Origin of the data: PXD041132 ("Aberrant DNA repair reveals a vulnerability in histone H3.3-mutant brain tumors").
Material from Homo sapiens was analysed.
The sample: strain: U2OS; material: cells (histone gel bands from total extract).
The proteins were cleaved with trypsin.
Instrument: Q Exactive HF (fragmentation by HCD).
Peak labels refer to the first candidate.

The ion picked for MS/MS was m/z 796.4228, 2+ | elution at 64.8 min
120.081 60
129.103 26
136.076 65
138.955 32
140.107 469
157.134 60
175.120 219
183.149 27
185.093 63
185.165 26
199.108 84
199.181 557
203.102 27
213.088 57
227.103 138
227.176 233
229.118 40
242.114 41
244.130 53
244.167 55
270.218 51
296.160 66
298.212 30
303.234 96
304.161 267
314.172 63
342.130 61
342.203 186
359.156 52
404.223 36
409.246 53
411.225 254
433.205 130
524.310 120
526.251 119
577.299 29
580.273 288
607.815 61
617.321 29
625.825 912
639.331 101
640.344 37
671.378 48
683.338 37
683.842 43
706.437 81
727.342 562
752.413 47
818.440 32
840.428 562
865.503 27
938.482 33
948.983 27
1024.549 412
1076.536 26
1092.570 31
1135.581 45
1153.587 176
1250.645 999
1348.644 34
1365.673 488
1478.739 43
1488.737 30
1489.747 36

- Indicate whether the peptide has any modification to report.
  Yes. Modification(s): propionylation on K6.

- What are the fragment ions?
  120.08 is F immonium; 175.12 is y1; 185.09 is DP-28 internal; 199.11 is PE-28 internal; 199.18 is a2; 213.09 is DP internal; 227.10 is PE internal; 227.18 is b2; 229.12 is LD internal; 270.22 is K[+56.0262]L-28 internal; 296.16 is EK[+56.0262]-18 internal; 298.21 is K[+56.0262]L internal; 304.16 is y2; 314.17 is EK[+56.0262] internal; 342.13 is DPE internal; 342.20 is b3; 411.23 is PEK[+56.0262] internal; 433.21 is y3; 524.31 is PEK[+56.0262]L internal; 526.25 is DPEK[+56.0262] internal; 577.30 is y8^2; 580.27 is y4; 625.83 is y9^2; 671.38 is PEK[+56.0262]LF internal; 683.34 is y10^2; 683.84 is y10^2 13C; 727.34 is y5; 752.41 is b6; 818.44 is PEK[+56.0262]LFF internal; 840.43 is y6; 865.50 is b7; 1024.55 is y7; 1135.58 is y8-18; 1153.59 is y8; 1250.65 is y9; 1348.64 is y10-17; 1365.67 is y10

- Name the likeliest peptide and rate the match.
  ILDPEK[+56.0262]LFFEER
Certainty: 0.90

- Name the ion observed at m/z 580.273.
  The peak at m/z 580.273 belongs to y4, i.e. the last 4 residues (FEER), charge 1+.

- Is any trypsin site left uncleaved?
  Missed sites: 0.

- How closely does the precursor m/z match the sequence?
  The error is +1.1 ppm, given a calculated m/z of 796.4220.

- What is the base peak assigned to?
  Peak at m/z 1250.645, assigned y9: the last 9 residues (PEKLFFEER), charge 1+.